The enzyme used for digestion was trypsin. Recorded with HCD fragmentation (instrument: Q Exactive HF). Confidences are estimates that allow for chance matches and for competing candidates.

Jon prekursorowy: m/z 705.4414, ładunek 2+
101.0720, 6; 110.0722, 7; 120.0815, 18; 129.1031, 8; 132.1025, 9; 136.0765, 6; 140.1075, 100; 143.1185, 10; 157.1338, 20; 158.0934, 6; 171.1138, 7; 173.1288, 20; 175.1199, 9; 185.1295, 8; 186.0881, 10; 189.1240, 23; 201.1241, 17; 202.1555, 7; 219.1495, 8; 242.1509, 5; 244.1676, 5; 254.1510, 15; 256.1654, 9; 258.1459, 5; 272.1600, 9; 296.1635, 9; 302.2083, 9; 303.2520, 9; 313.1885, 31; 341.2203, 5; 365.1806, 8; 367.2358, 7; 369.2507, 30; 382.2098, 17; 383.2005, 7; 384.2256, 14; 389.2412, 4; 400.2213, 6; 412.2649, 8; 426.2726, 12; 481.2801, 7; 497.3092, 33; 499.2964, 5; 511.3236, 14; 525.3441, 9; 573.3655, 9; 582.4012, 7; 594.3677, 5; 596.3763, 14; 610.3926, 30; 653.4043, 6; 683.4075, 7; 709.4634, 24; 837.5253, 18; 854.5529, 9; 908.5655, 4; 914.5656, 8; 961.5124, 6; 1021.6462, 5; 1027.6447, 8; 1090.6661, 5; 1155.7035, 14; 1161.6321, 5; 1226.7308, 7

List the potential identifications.
IAK[+56.0262]QIVQK[+56.0262]SLGL
How sure: 90%

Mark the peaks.
101.0720  imm. Q
132.1025  y1
157.1338  a2
171.1138  y2-H2O
185.1295  b2
189.1240  y2
258.1459  internal-SLG
302.2083  y3
341.2203  internal-QIV
369.2507  b3
382.2098  internal-QK[+56.0262]S-H2O
384.2256  internal-AK[+56.0262]Q
389.2412  y4
400.2213  internal-QK[+56.0262]S
426.2726  internal-K[+56.0262]QI
497.3092  b4
511.3236  b8++
525.3441  internal-K[+56.0262]QIV
573.3655  y5
582.4012  a5
610.3926  b5
683.4075  y6-H2O
709.4634  b6
837.5253  b7
1021.6462  b8
1090.6661  b9-H2O